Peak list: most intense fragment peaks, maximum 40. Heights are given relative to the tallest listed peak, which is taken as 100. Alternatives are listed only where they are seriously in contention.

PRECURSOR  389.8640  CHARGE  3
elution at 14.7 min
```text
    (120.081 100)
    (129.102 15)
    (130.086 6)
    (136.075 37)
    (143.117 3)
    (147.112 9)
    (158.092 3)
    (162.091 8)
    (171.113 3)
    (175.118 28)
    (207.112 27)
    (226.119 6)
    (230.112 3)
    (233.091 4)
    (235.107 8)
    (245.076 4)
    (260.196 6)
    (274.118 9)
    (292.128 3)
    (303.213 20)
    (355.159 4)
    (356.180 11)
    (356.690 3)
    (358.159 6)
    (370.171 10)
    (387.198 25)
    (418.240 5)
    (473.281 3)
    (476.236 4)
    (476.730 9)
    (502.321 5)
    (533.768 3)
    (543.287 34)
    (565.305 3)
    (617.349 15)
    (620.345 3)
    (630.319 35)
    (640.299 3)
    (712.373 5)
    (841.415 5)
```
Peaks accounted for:
- y(1) +R, 175.12
- y(2) +K, 303.21
- y(3) +D, 418.24
- y(4) +F, 565.31
- y(5) +F, 712.37
- y(5)^2+, 356.69
- y(6) +E, 841.42
- y(8)^2+ +PQ, 533.77
- y(8)^3+, 356.18
- y(1)-NH3, 158.09
- y(7)-H2O^2+, 476.24
- y(7)-NH3^2+, 476.73
- a(2), 171.11
- internal PQE, 355.16
- immonium F, 120.08
Matches:
#1 TPQEFFDKR (confident)
PTMs: none
Elemental formula: C53H78N14O16
Calculated mass: 1166.5720 Da
Intensity explained: 42%
Backbone bonds with an ion: 7 of 8
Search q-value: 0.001
Order not shown by the fragments: P2-Q3
Further peaks fit a co-eluting peptide: FSGVPDR, 2+, precursor 389.20. Ions: b(2) 235.11, b(3) 292.13, y(3) 387.20, y(5) 543.29, y(6) 630.32

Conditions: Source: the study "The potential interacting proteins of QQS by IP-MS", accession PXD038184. Sample origin: Arabidopsis thaliana. Conditions of this sample: material: anthers; time: flower stage 12-15; extract: immunoprecipitate. The digest was prepared with trypsin. Instrument and fragmentation method: LTQ, HCD.